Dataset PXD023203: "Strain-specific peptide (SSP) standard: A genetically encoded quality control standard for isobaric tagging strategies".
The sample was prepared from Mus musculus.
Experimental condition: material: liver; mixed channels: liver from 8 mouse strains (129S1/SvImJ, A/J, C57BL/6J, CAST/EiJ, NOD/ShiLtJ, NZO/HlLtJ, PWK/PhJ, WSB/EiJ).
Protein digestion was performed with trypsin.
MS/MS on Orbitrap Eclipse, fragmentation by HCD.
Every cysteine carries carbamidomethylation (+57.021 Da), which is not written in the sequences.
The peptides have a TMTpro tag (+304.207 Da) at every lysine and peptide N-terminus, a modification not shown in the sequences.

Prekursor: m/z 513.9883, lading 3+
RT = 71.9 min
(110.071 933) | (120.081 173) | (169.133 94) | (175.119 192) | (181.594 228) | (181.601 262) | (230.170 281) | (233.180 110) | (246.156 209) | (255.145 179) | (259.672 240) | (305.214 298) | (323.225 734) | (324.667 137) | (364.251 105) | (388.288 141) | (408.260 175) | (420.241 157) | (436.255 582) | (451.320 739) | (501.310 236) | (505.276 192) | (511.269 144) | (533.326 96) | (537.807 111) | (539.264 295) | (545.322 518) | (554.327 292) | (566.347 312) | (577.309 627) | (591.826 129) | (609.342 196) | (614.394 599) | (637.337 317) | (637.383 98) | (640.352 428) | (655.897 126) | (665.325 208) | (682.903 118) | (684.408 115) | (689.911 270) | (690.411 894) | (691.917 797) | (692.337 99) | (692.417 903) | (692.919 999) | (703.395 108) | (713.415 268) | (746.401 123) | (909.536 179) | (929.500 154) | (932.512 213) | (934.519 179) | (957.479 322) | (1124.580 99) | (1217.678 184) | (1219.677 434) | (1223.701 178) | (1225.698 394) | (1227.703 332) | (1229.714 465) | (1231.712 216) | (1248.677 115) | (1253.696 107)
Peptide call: GRLPVFDK - tentative; alternatively GRIPVFDK - doubtful
These differ only by I and L, which have the same mass.
Observed mass: 1538.943 Da
Peaks accounted for (first sequence):
120.081 → imm. F
259.672 → b(2)^2
305.214 → cleaved tag
451.320 → y(1)
501.310 → b(2)-NH3
545.322 → b(7)^2
566.347 → y(2)
614.394 → b(3)-NH3
713.415 → y(3)
909.536 → y(5)